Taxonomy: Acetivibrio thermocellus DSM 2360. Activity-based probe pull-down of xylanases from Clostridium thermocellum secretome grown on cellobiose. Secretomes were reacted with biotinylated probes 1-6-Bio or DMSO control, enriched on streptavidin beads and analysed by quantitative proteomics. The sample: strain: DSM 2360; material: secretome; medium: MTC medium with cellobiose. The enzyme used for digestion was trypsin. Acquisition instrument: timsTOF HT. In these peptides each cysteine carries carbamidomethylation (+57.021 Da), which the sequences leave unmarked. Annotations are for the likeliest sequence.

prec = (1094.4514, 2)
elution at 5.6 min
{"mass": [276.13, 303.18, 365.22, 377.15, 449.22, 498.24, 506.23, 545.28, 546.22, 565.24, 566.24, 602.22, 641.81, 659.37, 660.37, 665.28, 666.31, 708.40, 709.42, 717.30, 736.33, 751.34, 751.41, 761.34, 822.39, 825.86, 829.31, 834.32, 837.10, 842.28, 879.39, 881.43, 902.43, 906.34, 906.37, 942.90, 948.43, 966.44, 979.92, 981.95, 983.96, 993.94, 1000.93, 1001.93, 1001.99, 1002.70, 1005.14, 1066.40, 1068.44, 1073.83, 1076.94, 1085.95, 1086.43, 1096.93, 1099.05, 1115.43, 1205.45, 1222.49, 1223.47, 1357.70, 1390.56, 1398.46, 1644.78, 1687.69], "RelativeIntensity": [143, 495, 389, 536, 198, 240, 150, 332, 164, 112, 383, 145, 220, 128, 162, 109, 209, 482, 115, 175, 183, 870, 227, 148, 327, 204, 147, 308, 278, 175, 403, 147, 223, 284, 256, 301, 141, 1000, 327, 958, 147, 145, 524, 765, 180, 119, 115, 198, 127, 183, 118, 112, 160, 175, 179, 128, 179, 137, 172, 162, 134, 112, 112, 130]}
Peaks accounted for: {"303.18": "y2", "377.15": "b3", "565.24": "y4", "602.22": "b5-H2O", "751.34": "y6", "879.39": "y7", "902.43": "y8-CH4SO", "906.37": "y15²⁺", "948.43": "y8-H2O", "966.44": "y8", "979.92": "y16²⁺", "1085.95": "precursor-NH3²⁺", "1205.45": "b10-NH3", "1222.49": "b10"}
Match: DNFQDNGNW(diox)VSQSVM(ox)DQR, 35%
Observed mass: 2186.888 Da